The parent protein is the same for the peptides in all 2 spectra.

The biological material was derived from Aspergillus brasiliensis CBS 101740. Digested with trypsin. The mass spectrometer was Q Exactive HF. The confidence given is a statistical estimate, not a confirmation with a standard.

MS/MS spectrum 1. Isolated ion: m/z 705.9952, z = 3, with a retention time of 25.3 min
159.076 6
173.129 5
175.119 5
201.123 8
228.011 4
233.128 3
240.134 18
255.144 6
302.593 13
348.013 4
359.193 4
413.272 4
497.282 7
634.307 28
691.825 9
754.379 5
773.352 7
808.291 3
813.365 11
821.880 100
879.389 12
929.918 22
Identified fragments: {"175.119": "y1", "497.282": "y5", "754.379": "y7", "634.307": "y12++", "691.825": "y13++", "773.352": "y14++", "821.880": "y15++", "879.389": "y16++", "929.918": "y17++", "159.076": "b2", "359.193": "b4", "255.144": "y2-NH3", "813.365": "y15-NH3++", "240.134": "b3-H2O", "173.129": "int TV-CO", "201.123": "int TV"}
Possible peptides:
* GTVTDPYDAGNRDEQPGAPR 99%

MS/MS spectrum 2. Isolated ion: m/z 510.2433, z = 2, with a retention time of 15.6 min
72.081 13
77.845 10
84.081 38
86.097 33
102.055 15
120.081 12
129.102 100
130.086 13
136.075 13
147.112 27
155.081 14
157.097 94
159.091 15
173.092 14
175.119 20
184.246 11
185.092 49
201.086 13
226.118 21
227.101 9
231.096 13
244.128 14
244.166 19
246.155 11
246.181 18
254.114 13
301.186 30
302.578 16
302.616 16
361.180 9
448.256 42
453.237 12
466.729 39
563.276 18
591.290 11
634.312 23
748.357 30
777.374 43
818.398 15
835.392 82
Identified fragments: {"147.112": "y1", "244.166": "y2", "301.186": "y3", "448.256": "y4", "563.276": "y5", "634.312": "y6", "748.357": "y7", "835.392": "y8", "466.729": "y9++", "185.092": "b2", "129.102": "y1-H2O", "130.086": "y1-NH3", "254.114": "b3-H2O", "157.097": "a2", "244.128": "a3", "155.081": "int GP", "84.081": "imm(K-NH3)", "120.081": "imm(F)"}
Possible peptides:
* SPSNADFGPK 99%

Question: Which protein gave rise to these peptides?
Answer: Uncharacterized protein (ASPBRDRAFT_141046, A0A1L9V0J0).

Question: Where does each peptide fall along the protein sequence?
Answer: GTVTDPYDAGNRDEQPGAPR (46-65), SPSNADFGPK (90-99).

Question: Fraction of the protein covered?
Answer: covered=30; length=531 residues; coverage=6%